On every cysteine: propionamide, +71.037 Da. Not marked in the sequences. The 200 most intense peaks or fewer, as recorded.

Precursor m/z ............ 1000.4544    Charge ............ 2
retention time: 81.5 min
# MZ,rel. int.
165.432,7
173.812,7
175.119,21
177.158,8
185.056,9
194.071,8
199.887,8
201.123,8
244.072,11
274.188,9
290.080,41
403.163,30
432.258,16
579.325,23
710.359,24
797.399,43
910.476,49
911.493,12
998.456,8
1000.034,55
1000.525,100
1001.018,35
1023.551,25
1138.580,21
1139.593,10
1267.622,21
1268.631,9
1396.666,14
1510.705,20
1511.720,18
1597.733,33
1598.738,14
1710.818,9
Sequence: CDLSNEEDILSMFSAVR - 0.99
Chemical formula: C83H134N22O31S2; Error: -4.2 ppm; Intensity explained: 63%; Species: Bos taurus; Precursor neutral mass: 1998.894 Da; Order not fixed by the main ion series: C1-D2, S14-A15
Ion assignments: 175.119 = y1, 201.123 = int LS, 274.188 = y2, 290.080 = b2, 403.163 = b3, 432.258 = y4, 579.325 = y5, 710.359 = y6, 797.399 = y7, 910.476 = y8, 1023.551 = y9, 1138.580 = y10, 1139.593 = y10 iso1, 1267.622 = y11, 1268.631 = y11 iso1, 1396.666 = y12, 1510.705 = y13, 1511.720 = y13 iso1, 1597.733 = y14, 1598.738 = y14 iso1, 1710.818 = y15

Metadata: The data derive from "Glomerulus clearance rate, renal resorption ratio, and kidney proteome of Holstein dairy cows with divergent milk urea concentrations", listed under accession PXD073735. In terms of species, the sample is from Bos taurus. Sample details: strain: German Holstein; material: kidney cortex and medulla; medium: total mixed ration, 15% crude protein. Cleaved with trypsin. The instrument in this experiment was Q Exactive HF.